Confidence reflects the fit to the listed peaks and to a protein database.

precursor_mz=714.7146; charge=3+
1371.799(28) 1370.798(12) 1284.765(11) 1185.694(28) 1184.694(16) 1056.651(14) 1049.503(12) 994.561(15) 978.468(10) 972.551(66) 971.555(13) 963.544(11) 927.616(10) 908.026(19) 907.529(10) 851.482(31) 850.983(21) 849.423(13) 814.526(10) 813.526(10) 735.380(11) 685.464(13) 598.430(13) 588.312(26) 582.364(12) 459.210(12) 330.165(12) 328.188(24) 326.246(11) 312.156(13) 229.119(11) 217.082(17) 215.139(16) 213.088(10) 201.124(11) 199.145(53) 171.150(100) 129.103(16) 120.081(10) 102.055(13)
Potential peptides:
- SKGPVLPVSEVAENFGADVAR	90%
Mods: none
Calculated monoisotopic mass: 2141.1117 Da
Precursor error: +4.8 ppm
Share of listed intensity explained: 16%
Backbone bonds with an ion: 7 of 20
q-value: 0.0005
Protein match: Leucine--tRNA ligase (leuS, Q6LZD2)
Position in protein: 651-671
Protein's organism: Methanococcus maripaludis
Measured neutral mass: 2141.122 Da
Fragment annotation: 588.312: y6, 994.561: b10, 849.423: y8, 102.055: E immonium, 1049.503: y10, 582.364: b6, 735.380: y7, 120.081: F immonium, 978.468: y9
Looks chimeric with: VVEISEISVEEIQSPILKK/3 at m/z 714.08, with 199.145: b2, 328.188: b3, 598.430: y5, 685.464: y6, 813.526: y7, 1184.694: y10, 1370.798: y12

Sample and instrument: Species listed for the study: Nitratidesulfovibrio vulgaris str. Hildenborough and Methanococcus maripaludis S2. Proteins were digested with trypsin. Spectra were acquired by HCD fragmentation; the instrument was Orbitrap Exploris 480.